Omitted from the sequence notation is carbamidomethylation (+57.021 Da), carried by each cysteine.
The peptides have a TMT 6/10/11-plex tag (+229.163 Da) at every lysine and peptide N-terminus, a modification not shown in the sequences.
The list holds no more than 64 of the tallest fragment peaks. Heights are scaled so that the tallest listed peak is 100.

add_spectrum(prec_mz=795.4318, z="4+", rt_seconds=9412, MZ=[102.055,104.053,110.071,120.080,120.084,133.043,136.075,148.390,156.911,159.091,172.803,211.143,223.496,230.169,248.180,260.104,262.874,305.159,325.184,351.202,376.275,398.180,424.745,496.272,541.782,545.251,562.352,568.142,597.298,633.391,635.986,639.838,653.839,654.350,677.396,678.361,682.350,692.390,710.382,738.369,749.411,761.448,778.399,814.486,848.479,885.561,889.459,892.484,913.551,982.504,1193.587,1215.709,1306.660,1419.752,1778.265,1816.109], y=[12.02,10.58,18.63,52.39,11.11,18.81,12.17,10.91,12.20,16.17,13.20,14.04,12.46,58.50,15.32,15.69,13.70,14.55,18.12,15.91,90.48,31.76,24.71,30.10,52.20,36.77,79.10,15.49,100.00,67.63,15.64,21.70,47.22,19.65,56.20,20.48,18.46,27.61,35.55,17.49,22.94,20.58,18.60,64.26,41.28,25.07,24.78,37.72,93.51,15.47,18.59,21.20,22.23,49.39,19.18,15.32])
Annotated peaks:
376.275: y1 +K
562.352: y2 +W
633.391: y3 +A
761.448: y4 +Q
892.484: y5 +M
1215.709: y8 +PLL
496.272: b2 +HE
692.390: b4 +PV
749.411: b5 +G
848.479: b6 +V
424.745: b6²⁺
1193.587: b9 +CGQ
597.298: b9²⁺
1306.660: b10 +I
653.839: b10²⁺
1419.752: b11 +I
710.382: b11²⁺
982.504: b15²⁺
211.143: IP internal
260.104: VC internal
398.180: PWN internal
545.251: PWNF internal
102.055: E immonium
104.053: M immonium
110.071: H immonium
120.080: F immonium
133.043: C(cam) immonium
159.091: W immonium
230.169: intact tag
Top hit: HEPVGVCGQIIPWNFPLLMQAWK (99%)
PTMs: only the fixed ones
Theoretical neutral mass: 3177.7026 Da
Mass error: -1.4 ppm
Cleavages seen: 13 of 22
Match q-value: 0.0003
Protein's organism: Felis catus
Precursor neutral mass: 3177.698 Da
Residues the ladder does not order: H1-E2, P3-V4, C7-Q9, P12-F15, P16-L18

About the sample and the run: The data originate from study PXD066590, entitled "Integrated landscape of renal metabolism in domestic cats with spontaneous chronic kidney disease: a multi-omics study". Sampled organism(s): Felis catus. Experimental condition: material: kidney medulla. Digestion of the proteins employed trypsin. Run on Orbitrap Fusion Lumos.